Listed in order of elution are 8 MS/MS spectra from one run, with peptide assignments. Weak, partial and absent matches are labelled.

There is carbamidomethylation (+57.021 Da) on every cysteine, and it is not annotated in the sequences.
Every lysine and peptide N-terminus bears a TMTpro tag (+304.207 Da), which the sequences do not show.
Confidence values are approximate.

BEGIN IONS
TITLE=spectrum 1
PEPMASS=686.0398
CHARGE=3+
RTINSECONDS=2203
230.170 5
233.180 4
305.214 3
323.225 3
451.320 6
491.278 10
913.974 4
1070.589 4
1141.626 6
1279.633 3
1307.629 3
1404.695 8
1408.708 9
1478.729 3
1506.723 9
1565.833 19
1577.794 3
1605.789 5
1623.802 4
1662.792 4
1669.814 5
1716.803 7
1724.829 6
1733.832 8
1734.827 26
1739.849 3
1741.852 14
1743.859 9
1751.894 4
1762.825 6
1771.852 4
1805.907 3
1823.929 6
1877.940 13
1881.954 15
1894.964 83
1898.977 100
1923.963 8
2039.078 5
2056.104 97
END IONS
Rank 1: no reliable match
Neutral mass: 2055.098 Da

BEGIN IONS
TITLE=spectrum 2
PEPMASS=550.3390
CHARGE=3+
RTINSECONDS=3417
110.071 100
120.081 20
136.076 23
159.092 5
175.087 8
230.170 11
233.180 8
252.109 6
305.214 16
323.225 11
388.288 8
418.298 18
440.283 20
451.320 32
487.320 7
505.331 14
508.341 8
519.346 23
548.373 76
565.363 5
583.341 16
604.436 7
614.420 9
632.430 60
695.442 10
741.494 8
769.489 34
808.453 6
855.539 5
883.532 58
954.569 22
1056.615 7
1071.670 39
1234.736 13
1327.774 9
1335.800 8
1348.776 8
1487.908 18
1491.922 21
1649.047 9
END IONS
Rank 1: LTLHNAFPK
ID confidence: confident, 99%
Share of listed intensity explained: 64%
From protein: Voltage-dependent calcium channel gamma-8 subunit (Cacng8, Q8VHW5)
Protein positions: 362-370
Neutral mass: 1647.995 Da
Specificity: one end was not made by the enzyme
Order not shown by the fragments: none
Peaks accounted for: 110.071 immonium H | 120.081 immonium F | 252.109 internal HN | 305.214 whole tag | 418.298 b1 | 451.320 y1 | 519.346 b2 | 548.373 y2 | 604.436 a3 | 614.420 b3-H2O | 632.430 b3 | 695.442 y3 | 741.494 a4 | 769.489 b4 | 855.539 a5 | 883.532 b5 | 954.569 b6

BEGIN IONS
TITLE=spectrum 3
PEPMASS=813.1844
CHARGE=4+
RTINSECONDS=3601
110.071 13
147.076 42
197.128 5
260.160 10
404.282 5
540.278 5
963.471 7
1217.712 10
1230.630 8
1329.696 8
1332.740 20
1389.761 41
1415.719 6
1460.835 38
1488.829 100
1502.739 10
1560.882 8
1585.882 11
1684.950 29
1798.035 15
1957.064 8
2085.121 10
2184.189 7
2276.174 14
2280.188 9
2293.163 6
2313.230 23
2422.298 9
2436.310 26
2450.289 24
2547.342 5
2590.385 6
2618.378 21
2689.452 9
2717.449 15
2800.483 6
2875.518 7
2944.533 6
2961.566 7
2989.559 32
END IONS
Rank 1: VHKEDDGVPVICQVEHPAVTGNLQ
ID confidence: fairly confident, 90%
Share of listed intensity explained: 54%
From protein: Cell adhesion molecule 1 (Cadm1, Q6AYP5)
Protein positions: 212-235
Neutral mass: 3248.708 Da
Specificity: one end was not made by the enzyme
Order not shown by the fragments: H2-D5, C12-N22
Peaks accounted for: 110.071 immonium H | 147.076 y1 | 197.128 internal VP | 260.160 y2 | 404.282 b1 | 540.278 internal PAVTGN | 1217.712 b5 | 1332.740 b6 | 1389.761 b7 | 1460.835 a8 | 1488.829 b8 | 1585.882 b9 | 1684.950 b10 | 1798.035 b11

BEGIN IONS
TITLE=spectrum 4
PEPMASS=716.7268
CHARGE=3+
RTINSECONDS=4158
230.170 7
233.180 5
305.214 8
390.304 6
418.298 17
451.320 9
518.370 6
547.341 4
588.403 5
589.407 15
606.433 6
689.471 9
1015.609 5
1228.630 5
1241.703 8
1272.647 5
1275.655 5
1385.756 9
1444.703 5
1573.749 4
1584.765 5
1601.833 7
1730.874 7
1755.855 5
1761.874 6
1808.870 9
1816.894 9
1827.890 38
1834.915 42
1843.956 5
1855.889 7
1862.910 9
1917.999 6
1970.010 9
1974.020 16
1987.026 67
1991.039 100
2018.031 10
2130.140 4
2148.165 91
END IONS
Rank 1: LESEGSPETLTNLK with a sodium ion in place of a proton (+21.982 Da) (unlocalised)
ID confidence: tentative, 40%
Alternatives: something unlisted [tentative, 60%]
Neutral mass: 2147.159 Da
Peaks accounted for: 305.214 whole tag | 390.304 a1 | 418.298 b1 | 451.320 y1 | 547.341 b2 | 1241.703 y8 | 1385.756 y10 | 1584.765 b12 | 1601.833 y12 | 1730.874 y13 | 2148.165 p

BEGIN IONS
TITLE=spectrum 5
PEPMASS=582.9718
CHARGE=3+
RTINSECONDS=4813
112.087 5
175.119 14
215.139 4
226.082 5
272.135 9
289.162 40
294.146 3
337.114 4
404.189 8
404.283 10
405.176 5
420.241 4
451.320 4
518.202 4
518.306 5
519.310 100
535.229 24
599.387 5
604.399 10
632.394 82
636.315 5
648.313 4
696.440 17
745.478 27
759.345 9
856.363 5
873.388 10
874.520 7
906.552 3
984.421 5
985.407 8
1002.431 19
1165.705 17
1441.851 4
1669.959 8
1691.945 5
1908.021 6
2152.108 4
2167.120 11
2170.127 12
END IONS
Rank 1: VDILEN(-nh3)QLMDNR
ID confidence: tentative, 50%
Alternatives: VDILENQ(-nh3)LMDNR [doubtful, 25%]; something unlisted [doubtful, 25%]
The peaks do not settle the modification site.
Neutral mass: 1745.894 Da
Peaks accounted for (first sequence): 112.087 immonium R-NH3 | 175.119 y1 | 226.082 internal N(-nh3)Q | 272.135 y2-NH3 | 289.162 y2 | 404.189 y3 | 404.283 b1 | 518.202 y4-NH3 | 519.310 b2 | 535.229 y4 | 604.399 a3 | 632.394 b3 | 648.313 y5 | 745.478 b4 | 759.345 y6-NH3 | 856.363 y7-NH3 | 873.388 y7 | 874.520 b5 | 984.421 y8-H2O | 985.407 y8-NH3 | 1002.431 y8

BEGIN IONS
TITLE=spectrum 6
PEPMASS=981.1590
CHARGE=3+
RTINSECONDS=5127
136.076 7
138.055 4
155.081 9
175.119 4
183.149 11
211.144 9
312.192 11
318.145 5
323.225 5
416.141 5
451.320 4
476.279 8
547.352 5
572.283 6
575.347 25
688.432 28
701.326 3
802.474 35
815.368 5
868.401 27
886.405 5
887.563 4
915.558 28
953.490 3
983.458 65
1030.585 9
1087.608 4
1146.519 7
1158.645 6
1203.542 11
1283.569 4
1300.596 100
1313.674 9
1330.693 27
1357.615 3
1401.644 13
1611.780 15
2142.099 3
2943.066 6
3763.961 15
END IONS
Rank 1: GNVLNLN(deam)GAGDPLTPGYPANEYAYR
ID confidence: confident, 99%
Share of listed intensity explained: 91%
From protein: Glutamate carboxypeptidase 2 (Folh1, P70627)
Protein positions: 258-282
Neutral mass: 2940.455 Da
Order not shown by the fragments: G1-N2, G10-D11, P12-L13, Y22-Y24
Peaks accounted for: 136.076 immonium Y | 155.081 internal PG | 175.119 y1 | 183.149 internal PL-CO | 211.144 internal PL | 312.192 internal PLT | 318.145 internal PGY | 476.279 b2 | 547.352 a3 | 572.283 y4 | 575.347 b3 | 688.432 b4 | 701.326 y5 | 802.474 b5 | 815.368 y6 | 868.401 y7-H2O | 886.405 y7 | 887.563 a6 | 915.558 b6 | 983.458 y8 | 1030.585 b7 | 1087.608 b8 | 1146.519 y9 | 1158.645 b9 | 1203.542 y10 | 1283.569 y11-NH3 | 1300.596 y11 | 1313.674 b11-NH3 | 1330.693 b11 | 1401.644 y12 | 1611.780 y14

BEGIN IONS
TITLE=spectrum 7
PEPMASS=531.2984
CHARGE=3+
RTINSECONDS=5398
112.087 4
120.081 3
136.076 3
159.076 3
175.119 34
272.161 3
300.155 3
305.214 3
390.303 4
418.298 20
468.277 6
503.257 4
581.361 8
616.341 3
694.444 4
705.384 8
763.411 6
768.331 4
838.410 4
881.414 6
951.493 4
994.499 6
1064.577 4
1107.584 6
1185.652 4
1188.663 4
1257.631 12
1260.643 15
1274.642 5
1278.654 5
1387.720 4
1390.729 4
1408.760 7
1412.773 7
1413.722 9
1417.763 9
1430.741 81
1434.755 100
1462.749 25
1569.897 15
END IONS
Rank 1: YIILMTLQDR with a sodium ion in place of a proton (+21.982 Da) (unlocalised)
ID confidence: tentative, 40%
Alternatives: something unlisted [tentative, 60%]
Neutral mass: 1590.873 Da
Peaks accounted for: 112.087 immonium R-NH3 | 136.076 immonium Y | 175.119 y1 | 305.214 whole tag | 468.277 b1 | 581.361 b2 | 694.444 b3 | 768.331 y6-NH3 | 881.414 y7-NH3 | 994.499 y8-NH3 | 1107.584 y9-NH3 | 1417.763 b9

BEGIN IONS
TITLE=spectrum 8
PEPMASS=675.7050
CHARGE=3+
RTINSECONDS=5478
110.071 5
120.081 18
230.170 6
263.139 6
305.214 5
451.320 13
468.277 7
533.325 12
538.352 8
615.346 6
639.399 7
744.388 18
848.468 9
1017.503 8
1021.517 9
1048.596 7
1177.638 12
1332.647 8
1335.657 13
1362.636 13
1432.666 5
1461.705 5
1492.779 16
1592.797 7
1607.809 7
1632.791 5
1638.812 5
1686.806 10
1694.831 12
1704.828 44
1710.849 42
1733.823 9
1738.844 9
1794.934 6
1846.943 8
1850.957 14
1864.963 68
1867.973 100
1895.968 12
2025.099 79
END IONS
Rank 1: LDISDEFSEVIK with a sodium ion in place of a proton (+21.982 Da) (unlocalised)
ID confidence: fairly confident, 90%
Neutral mass: 2024.093 Da
Peaks accounted for: 120.081 immonium F | 305.214 whole tag | 451.320 y1 | 533.325 b2 | 848.468 b5 | 1177.638 y7 | 1362.636 b9 | 1461.705 b10 | 1492.779 y10 | 1607.809 y11 | 2025.099 p

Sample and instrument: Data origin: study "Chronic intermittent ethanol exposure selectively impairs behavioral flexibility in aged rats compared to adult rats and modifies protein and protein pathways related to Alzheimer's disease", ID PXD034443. Taxonomy: Rattus norvegicus. Experimental condition: material: hippocampus; time: aged (70 weeks old at start); tmt mix: ethanol gavage and water gavage rats; fraction: 21. Protein digestion was performed with trypsin. Spectra from Q Exactive HF.